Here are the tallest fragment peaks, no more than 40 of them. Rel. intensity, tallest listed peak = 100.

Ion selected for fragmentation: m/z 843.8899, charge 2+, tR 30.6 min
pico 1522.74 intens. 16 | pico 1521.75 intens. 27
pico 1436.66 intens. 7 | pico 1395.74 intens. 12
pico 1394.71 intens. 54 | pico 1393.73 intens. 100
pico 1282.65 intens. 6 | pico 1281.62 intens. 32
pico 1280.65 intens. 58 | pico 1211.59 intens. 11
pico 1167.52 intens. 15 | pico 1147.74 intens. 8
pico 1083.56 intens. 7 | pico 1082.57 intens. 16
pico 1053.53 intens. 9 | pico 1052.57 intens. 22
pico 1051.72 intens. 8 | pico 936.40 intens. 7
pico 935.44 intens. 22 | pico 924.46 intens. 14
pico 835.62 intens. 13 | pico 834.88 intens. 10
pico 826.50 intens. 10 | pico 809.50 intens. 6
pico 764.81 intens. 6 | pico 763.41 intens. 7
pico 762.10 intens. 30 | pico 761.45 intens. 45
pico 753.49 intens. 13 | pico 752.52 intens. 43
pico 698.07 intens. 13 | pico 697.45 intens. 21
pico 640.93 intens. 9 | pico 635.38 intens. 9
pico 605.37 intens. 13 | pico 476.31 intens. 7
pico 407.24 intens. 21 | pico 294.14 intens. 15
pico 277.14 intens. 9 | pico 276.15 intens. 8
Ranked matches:
1) HLPQEFGDQDILQM[+15.9949] (about even, 50%)
2) HLPQEFGDQDLLQM[+15.9949] (about even, 50%)
Leucine and isoleucine cannot be told apart here.
Observed mass: 1685.765 Da
Assignments under the best match: 1393.73: b12 | 1280.65: b11 | 1394.71: b12 isotope | 761.45: b13++ | 752.52: b6 | 1281.62: b11 isotope | 1521.75: b13 | 935.44: y8 | 1052.57: b9 | 697.45: b12++ | 407.24: y3 | 1522.74: b13 isotope | 1082.57: y9 | 294.14: y2 | 1167.52: b10 | 924.46: b8 | 605.37: b5 | 753.49: b6 isotope | 1211.59: y10 | 834.88: prec-H2O++ | 640.93: b11++ | 635.38: y5 | 1053.53: b9 isotope | 277.14: y2-NH3 | 276.15: y2-H2O | 763.41: y6 | 936.40: y8 isotope | 476.31: b4 | 1083.56: y9 isotope | 1436.66: y12 | 809.50: b7

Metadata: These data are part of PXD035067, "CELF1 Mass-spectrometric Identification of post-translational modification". Species sampled: Homo sapiens. Protein digestion was performed with chymotrypsin. Spectra were acquired by CID fragmentation; the instrument was Orbitrap Fusion Lumos. Fragment masses are of low resolution, good to about 0.5 m/z.